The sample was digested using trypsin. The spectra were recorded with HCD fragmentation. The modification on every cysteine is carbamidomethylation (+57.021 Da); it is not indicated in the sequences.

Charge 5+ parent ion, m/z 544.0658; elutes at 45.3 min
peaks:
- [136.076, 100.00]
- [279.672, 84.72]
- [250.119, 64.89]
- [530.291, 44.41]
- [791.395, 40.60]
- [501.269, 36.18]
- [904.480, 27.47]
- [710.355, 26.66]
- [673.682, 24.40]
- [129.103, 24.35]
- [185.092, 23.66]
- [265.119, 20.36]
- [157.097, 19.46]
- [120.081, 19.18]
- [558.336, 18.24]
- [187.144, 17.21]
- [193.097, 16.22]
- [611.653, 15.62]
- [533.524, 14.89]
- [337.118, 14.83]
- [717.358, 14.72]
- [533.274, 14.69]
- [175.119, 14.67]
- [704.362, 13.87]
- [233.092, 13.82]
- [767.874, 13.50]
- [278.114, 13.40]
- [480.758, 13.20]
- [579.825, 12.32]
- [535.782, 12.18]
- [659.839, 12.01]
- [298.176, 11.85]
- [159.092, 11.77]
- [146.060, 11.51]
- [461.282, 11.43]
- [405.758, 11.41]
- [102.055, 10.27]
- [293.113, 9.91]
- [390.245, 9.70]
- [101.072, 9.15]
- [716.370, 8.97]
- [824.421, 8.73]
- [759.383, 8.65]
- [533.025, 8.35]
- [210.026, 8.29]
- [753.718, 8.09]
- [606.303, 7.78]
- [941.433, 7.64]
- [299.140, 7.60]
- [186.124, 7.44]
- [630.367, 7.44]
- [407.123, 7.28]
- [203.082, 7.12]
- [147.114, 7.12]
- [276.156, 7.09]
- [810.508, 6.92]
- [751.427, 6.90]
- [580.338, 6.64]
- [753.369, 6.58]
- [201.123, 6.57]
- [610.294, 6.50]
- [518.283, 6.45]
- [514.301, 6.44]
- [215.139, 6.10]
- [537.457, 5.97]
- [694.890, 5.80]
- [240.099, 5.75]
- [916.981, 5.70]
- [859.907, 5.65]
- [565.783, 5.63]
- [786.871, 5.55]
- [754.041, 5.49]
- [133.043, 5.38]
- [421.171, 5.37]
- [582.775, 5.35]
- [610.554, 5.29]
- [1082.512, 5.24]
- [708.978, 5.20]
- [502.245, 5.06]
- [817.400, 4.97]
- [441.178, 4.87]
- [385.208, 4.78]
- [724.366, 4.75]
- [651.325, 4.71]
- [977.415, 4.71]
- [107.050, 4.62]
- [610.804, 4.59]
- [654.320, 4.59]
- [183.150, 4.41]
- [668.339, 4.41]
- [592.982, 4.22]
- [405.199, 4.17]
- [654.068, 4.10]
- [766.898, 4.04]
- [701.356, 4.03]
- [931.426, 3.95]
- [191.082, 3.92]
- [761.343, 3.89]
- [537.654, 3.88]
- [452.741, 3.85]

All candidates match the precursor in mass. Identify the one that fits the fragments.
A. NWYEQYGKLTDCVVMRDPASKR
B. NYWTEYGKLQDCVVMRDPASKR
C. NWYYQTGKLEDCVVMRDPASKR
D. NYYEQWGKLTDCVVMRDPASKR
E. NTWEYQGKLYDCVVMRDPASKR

NYYEQWGKLTDCVVMRDPASKR, listed as D.

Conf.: confident, 99%
Annotation:
mz,ion
175.119,y1
390.245,y3
461.282,y4
558.336,y5
279.672,y5²⁺
480.758,y8²⁺
530.291,y9²⁺
579.825,y10²⁺
659.839,y11²⁺
717.358,y12²⁺
767.874,y13²⁺
824.421,y14²⁺
916.981,y16²⁺
611.653,y16³⁺
673.682,y17³⁺
716.370,y18³⁺
759.383,y19³⁺
278.114,b2
441.178,b3
651.325,y11-NH3²⁺
582.775,b9-H2O²⁺
250.119,a2
186.124,GK internal
187.144,LT-CO internal
215.139,LT internal
265.119,YE-CO internal
293.113,YE internal
421.171,YEQ internal
502.245,VMRD internal
101.072,imm. Q
102.055,imm. E
133.043,imm. C(cam)
136.076,imm. Y
159.092,imm. W